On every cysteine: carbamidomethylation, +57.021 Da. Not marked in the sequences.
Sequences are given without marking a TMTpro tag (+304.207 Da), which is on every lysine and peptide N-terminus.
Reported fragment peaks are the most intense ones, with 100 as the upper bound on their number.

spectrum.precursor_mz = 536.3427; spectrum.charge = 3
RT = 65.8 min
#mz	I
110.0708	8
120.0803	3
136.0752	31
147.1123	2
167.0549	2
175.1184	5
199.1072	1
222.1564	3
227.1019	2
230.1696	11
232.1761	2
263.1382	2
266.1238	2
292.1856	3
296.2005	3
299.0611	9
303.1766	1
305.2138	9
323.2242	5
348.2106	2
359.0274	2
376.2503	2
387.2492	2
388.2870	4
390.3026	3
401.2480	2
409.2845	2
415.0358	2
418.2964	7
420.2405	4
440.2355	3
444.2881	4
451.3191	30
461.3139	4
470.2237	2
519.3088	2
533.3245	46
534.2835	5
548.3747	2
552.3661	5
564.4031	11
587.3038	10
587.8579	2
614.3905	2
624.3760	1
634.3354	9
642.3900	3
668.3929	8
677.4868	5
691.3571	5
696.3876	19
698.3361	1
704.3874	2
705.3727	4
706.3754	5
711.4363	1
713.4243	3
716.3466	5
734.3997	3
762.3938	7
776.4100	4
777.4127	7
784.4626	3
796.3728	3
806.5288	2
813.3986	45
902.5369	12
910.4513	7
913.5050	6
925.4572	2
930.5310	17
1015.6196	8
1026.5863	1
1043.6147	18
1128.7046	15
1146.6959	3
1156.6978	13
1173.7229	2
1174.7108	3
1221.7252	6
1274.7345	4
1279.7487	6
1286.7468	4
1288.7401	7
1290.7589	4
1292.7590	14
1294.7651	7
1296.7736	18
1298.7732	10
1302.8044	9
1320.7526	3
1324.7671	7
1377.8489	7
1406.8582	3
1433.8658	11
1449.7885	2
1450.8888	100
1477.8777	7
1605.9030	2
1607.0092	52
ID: RPTAAELLK
Confidence in the match: confident
PTMs: only the fixed ones | Formula: C60[13C]14H129N15[15N]4O19 | Calculated monoisotopic mass: 1606.0063 Da | Share of listed intensity explained: 27% | Source protein: STE20/SPS1-related proline-alanine-rich protein kinase (Stk39, Q9Z1W9) | Measured neutral mass: 1606.006 Da | Order not fixed by the main ion series: P2-A5
Labelled peaks: 451.3191 y1 +K, 564.4031 y2 +L, 677.4868 y3 +L, 806.5288 y4 +E, 1146.6959 y8, 461.3139 b1 +R, 401.2480 b5(2+), 930.5310 b6 +E, 1043.6147 b7 +L, 1156.6978 b8 +L, 642.3900 b3-17, 713.4243 b4-17, 784.4626 b5-17, 913.5050 b6-17, 1026.5863 b7-17, 902.5369 a6, 1015.6196 a7, 1128.7046 a8, 1607.0092 precursor, 305.2138 tag ion

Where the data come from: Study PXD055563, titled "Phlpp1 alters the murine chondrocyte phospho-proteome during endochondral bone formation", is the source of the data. Sampled organism(s): Mus musculus. Recorded for this sample: material: chondrocytes; extract: total protein (unenriched); fraction: 11. Proteins were proteolysed with trypsin. Recorded on Orbitrap Fusion Lumos.